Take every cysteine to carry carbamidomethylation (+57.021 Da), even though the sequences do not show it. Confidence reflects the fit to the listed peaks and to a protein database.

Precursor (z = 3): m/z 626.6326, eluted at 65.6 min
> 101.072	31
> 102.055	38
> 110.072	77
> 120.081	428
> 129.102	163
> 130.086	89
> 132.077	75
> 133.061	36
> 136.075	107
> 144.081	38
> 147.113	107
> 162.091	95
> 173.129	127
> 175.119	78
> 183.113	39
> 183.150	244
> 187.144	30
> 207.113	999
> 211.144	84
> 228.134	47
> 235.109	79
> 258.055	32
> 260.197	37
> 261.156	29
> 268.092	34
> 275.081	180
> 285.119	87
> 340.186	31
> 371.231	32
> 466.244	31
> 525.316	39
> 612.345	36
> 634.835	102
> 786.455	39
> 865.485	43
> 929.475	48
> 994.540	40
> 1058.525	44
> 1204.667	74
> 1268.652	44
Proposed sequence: SFNCTPIEGM(ox)LSHQLK (prob. 99%)
PTMs: oxidation on M10 | Chemical formula: C80H128N22O26S2 | Share of listed intensity explained: 76% | Protein match: Proliferation-associated protein 2G4 (PA2G4, Q9UQ80) | Organism: Homo sapiens | Measured neutral mass: 1876.876 Da | Residues whose order the peaks leave open: S1-F2, N3-T5, P6-I7, G9-L11, H13-Q14
Annotation: 101.072 = immonium Q, 102.055 = immonium E, 110.072 = immonium H, 120.081 = immonium F, 129.102 = y_1-H2O, 130.086 = y_1-NH3, 147.113 = y_1, 183.150 = internal PI-CO, 207.113 = a_2, 211.144 = internal PI, 235.109 = b_2, 260.197 = y_2, 275.081 = internal NC, 340.186 = internal PIE, 371.231 = y_3-NH3, 525.316 = y_4, 612.345 = y_5, 634.835 = y_11++, 865.485 = y_8-CH4SO, 929.475 = y_8, 1058.525 = y_9, 1204.667 = y_11-CH4SO, 1268.652 = y_11

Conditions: The sample derives from Homo sapiens. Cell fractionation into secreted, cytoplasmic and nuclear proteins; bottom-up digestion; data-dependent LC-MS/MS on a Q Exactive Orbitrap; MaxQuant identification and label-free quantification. Experimental condition: strain: primary human umbilical vein endothelial cells (HUVEC); material: cells; extract: nuclear protein fraction; treatment: untreated control; method: Q Exactive, data-dependent label-free. Method used for fragmentation: HCD.